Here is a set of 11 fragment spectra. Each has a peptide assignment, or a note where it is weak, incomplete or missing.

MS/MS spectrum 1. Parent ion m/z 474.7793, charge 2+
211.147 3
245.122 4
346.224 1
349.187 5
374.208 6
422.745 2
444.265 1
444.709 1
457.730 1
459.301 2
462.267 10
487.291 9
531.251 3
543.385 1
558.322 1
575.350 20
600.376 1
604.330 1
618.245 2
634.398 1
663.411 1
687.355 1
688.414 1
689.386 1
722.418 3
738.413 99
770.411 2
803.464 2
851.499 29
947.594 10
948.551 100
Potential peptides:
  PLYILSSR [secure, 99%]
Bond coverage: 5 of 7
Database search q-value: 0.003
Residues the ladder does not order: S6-R8
Peak annotations: 211.15 [b2], 245.12 [y2-NH3], 349.19 [y3], 374.21 [b3], 462.27 [y4], 487.29 [b4], 558.32 [y5-NH3], 575.35 [y5], 600.38 [b5], 738.41 [y6], 851.50 [y7], 948.55 [precursor]

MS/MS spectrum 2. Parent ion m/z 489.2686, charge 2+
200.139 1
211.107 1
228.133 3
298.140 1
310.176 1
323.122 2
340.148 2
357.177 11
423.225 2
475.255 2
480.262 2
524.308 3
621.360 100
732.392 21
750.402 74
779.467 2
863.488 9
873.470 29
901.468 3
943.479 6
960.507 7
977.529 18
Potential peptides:
  NLEPK[+86.0368]YK [probable, 90%]
Bond coverage: 5 of 6
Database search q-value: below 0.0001
Residues the ladder does not order: Y6-K7
Peak annotations: 200.14 [a2], 211.11 [b2-NH3], 228.13 [b2], 310.18 [y2], 340.15 [b3-NH3], 357.18 [b3], 475.26 [internal-PK[+86.0368]Y], 480.26 [precursor-H2O²⁺], 524.31 [y3], 621.36 [y4], 732.39 [y5-H2O], 750.40 [y5], 863.49 [y6], 977.53 [precursor]

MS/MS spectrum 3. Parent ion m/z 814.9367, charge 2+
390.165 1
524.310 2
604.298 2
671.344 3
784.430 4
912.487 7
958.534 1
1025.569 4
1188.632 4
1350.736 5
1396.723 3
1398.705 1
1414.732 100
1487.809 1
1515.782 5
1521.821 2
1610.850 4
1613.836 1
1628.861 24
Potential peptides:
  LTPEYLQLM[+15.9949]K[+86.0368]YK [probable, 90%]
Bond coverage: 8 of 11
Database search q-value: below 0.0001
Residues the ladder does not order: P3-E4, K10-K12
Peak annotations: 390.17 [internal-PEY], 524.31 [y3], 604.30 [b5], 671.34 [y4], 784.43 [y5], 912.49 [y6], 958.53 [b8], 1025.57 [y7], 1188.63 [y8], 1350.74 [y10-CH4SO], 1396.72 [y10-H2O], 1414.73 [y10], 1515.78 [y11], 1628.86 [precursor]

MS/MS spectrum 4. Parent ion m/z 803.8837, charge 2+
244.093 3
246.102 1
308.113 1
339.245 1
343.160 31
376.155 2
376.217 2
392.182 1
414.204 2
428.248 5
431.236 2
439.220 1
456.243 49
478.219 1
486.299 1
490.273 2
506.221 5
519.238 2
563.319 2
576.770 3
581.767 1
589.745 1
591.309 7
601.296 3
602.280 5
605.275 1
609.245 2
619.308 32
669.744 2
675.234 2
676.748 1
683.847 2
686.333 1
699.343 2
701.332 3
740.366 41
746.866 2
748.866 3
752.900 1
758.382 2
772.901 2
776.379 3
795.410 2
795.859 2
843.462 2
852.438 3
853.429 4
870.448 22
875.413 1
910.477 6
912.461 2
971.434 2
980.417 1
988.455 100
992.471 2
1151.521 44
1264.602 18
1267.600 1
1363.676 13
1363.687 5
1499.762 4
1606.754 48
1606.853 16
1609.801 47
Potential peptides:
  DQVIYPDGK[+72.0211]EDQK [favoured, 65%]
  DQVIYPDGKEDQK[+72.0211] [outside chance, 5%]
The peaks do not settle the modification site.
Peak annotations (first sequence): 244.09 [b2], 343.16 [b3], 428.25 [a4], 439.22 [b4-NH3], 456.24 [b4], 519.24 [y4], 591.31 [a5], 601.30 [b5-H2O], 602.28 [b5-NH3], 619.31 [b5], 776.38 [y6], 971.43 [y8-NH3], 988.46 [y8], 1151.52 [y9], 1264.60 [y10], 1363.68 [y11], 1606.75 [precursor]

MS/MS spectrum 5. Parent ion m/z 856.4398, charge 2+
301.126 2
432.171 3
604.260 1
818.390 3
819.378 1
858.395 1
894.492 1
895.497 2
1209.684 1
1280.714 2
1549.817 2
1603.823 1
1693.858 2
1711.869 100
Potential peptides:
  YHMATK[+86.0368]PYTIVSSK [uncertain, 40%]
Peak annotations: 301.13 [b2], 432.17 [b3], 604.26 [b5], 818.39 [b6], 894.49 [y8], 1209.68 [y10], 1280.71 [y11], 1711.87 [precursor]

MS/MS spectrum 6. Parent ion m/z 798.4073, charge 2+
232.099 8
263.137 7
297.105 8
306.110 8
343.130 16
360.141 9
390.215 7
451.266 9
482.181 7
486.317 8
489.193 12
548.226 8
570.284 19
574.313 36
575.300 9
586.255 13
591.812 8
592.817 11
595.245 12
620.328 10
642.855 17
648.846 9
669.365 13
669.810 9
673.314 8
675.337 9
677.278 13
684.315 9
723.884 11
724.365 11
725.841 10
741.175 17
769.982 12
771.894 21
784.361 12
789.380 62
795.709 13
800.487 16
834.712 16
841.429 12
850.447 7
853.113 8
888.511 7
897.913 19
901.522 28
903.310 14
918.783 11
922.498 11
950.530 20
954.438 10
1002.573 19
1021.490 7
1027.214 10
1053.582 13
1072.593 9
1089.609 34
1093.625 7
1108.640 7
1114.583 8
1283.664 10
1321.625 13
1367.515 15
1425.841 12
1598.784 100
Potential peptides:
  EETFSTLK[+86.0368]NWVR [probable, 85%]
Bond coverage: 6 of 11
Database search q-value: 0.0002
Residues the ladder does not order: L7-K8, N9-R12
Peak annotations: 360.14 [b3], 451.27 [y6²⁺], 489.19 [b4-H2O], 574.31 [y4], 669.37 [y10²⁺], 677.28 [b6-H2O], 901.52 [y6], 1002.57 [y7], 1072.59 [y8-NH3], 1089.61 [y8]

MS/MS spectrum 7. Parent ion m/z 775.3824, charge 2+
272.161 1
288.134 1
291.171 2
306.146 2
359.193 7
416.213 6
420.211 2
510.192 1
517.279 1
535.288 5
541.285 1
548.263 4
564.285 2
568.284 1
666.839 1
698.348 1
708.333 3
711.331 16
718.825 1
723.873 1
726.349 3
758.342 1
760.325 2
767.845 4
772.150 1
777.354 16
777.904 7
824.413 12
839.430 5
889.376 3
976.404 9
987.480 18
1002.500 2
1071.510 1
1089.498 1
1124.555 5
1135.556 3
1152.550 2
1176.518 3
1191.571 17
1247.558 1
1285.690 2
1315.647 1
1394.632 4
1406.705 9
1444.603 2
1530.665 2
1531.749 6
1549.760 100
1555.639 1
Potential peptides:
  SGK[+86.0368]GFYIYQEGSK [probable, 90%]
Bond coverage: 8 of 12
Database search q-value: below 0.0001
Residues the ladder does not order: S1-K3, G11-K13
Peak annotations: 291.17 [y3], 359.19 [b3], 416.21 [b4], 420.21 [y4], 548.26 [y5], 698.35 [a6], 708.33 [b6-H2O], 711.33 [y6], 726.35 [b6], 824.41 [y7], 839.43 [b7], 987.48 [y8], 1002.50 [b8], 1191.57 [y10], 1549.76 [precursor]

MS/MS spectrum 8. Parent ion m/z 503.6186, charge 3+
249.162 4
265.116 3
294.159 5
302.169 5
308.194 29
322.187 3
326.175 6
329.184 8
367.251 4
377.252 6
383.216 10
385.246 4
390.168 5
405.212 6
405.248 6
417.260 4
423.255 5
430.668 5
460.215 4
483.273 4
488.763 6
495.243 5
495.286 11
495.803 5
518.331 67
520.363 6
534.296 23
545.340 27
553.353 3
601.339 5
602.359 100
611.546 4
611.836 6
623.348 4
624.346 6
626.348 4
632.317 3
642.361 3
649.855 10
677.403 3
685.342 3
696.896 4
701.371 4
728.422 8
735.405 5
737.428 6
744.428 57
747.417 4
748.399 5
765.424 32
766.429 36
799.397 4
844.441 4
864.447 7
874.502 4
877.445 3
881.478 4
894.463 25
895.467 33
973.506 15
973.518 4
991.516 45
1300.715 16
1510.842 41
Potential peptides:
  PLPPLPEYGGK[+86.0368]VR [probable, 90%]
Bond coverage: 8 of 12
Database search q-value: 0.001
Residues the ladder does not order: P1-L2, G10-R13
Peak annotations: 308.19 [b3], 377.25 [a4], 383.22 [y6²⁺], 405.25 [b4], 518.33 [b5], 545.34 [y4], 601.34 [y10²⁺], 602.36 [y5], 649.86 [y11²⁺], 744.43 [b7], 748.40 [y6-NH3], 765.42 [y6], 877.45 [y7-NH3], 894.46 [y7], 973.51 [y8-H2O], 991.52 [y8]

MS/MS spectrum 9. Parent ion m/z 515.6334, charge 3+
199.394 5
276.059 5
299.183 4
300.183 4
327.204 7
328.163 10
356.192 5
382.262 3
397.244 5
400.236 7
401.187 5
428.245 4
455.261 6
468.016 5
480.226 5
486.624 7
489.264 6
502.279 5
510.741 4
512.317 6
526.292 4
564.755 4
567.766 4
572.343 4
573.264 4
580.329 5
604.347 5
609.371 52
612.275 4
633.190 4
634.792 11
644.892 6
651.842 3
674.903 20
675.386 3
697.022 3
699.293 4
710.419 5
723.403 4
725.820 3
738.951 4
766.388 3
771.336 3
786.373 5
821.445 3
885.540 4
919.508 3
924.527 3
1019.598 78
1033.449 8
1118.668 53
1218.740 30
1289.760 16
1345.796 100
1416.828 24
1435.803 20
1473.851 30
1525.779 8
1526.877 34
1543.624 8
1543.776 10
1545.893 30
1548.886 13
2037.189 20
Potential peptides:
  AGAGAVVPK[+72.0211]LSHLPR [favoured, 80%]
Peak annotations: 327.20 [internal-GAVV], 328.16 [b5], 397.24 [internal-VPK[+72.0211]], 526.29 [b7], 609.37 [y10²⁺], 644.89 [y11²⁺], 1019.60 [y8], 1118.67 [y9], 1345.80 [y12], 1416.83 [y13], 1473.85 [y14]

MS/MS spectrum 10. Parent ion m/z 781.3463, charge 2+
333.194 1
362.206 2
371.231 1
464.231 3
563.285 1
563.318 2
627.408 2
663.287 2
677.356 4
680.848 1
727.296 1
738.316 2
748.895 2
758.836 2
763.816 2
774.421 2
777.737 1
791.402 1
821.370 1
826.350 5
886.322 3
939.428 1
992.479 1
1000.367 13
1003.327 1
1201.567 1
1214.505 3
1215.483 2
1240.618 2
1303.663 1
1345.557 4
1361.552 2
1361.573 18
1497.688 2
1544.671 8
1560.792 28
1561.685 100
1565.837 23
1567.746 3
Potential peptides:
  SLFK[+86.0368]NC[+57.0215]DM[+15.9949]MWK [probable, 85%]
  SLFK[+86.0368]NC[+57.0215]DMM[+15.9949]WK [outside chance, 5%]
The peaks do not settle the modification site.
Bond coverage: 6 of 10
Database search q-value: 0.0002
Residues the ladder does not order: S1-L2, C6-M8, W10-K11
Peak annotations (first sequence): 333.19 [y2], 464.23 [y3], 886.32 [y6], 1000.37 [y7], 1214.51 [y8], 1361.57 [y9], 1561.69 [precursor]

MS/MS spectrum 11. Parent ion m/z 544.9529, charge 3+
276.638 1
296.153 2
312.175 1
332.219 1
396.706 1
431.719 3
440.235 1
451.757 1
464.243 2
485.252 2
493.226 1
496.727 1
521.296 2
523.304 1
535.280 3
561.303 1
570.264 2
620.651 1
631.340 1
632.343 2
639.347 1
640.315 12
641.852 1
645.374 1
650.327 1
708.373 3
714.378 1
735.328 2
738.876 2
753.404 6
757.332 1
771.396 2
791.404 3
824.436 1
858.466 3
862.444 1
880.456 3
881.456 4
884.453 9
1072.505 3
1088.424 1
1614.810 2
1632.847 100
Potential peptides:
  HNK[+86.0368]ELTALAEQHR [probable, 85%]
Bond coverage: 6 of 12
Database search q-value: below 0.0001
Residues the ladder does not order: H1-L5, A9-E10, H12-R13
Peak annotations: 312.18 [y2], 431.72 [b7-H2O²⁺], 440.24 [y3], 640.32 [y5], 708.37 [b5], 753.40 [y6], 791.40 [b6-H2O], 824.44 [y7], 862.44 [b7-H2O], 880.46 [b7], 1632.85 [precursor]

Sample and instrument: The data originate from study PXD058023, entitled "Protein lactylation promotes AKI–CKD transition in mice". Organism of origin: Mus musculus. Proteins were proteolysed with trypsin. The measurements were made on timsTOF Pro. Multiply charged fragments may be listed at their singly charged m/z, since the data were charge-deconvoluted.